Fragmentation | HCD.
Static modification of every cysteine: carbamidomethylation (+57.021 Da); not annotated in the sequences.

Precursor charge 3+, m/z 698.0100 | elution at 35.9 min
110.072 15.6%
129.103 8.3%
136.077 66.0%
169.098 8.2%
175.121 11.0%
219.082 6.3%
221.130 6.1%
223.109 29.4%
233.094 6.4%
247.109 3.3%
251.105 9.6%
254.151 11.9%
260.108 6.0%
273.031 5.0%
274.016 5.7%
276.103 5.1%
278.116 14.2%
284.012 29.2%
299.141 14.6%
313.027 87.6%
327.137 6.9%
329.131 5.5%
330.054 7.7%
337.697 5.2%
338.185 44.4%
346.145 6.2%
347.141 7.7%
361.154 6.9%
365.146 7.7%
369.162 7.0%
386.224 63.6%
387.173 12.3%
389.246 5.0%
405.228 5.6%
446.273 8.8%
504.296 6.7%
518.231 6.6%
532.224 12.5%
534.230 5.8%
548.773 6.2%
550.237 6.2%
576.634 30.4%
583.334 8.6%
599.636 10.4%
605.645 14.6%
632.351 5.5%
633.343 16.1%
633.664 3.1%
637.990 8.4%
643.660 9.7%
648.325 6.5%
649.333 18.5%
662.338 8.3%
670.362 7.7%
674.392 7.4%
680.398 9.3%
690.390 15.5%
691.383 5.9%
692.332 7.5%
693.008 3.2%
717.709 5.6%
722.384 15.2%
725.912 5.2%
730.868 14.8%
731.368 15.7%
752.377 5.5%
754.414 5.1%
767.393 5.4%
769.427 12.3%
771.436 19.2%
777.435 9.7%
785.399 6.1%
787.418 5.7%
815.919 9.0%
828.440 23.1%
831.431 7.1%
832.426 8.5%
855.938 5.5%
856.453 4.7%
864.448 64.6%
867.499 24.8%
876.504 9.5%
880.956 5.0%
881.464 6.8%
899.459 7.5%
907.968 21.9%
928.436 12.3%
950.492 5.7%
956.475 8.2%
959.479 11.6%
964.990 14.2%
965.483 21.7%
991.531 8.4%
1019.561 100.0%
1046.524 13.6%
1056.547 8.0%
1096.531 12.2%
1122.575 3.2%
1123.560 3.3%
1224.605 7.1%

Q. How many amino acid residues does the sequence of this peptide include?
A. Residue count: 19.

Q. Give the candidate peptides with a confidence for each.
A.
  YNSPGLHVQHMGTSHGITR, probability 90%

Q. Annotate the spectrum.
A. 110.07 (Imm-H); 136.08 (Imm-Y); 175.12 (y1); 260.11 (b2-H2O); 278.12 (b2); 347.14 (b3-H2O); 365.15 (b3); 389.25 (y3); 405.23 (internal PGLH); 446.27 (y4); 504.30 (internal PGLHV); 548.77 (y10^2); 576.63 (y16^3); 583.33 (y5); 605.65 (y17^3); 643.66 (y18^3); 662.34 (y12^2); 670.36 (y6); 692.33 (prec-NH3^3); 730.87 (y13^2); 731.37 (y13^2+i); 787.42 (y14^2); 815.92 (y15^2); 828.44 (y8); 855.94 (y16-NH3^2); 864.45 (y16^2); 899.46 (y17-NH3^2); 907.97 (y17^2); 956.48 (y18-NH3^2); 959.48 (y9); 964.99 (y18^2); 1046.52 (prec^2); 1096.53 (y10); 1224.61 (y11)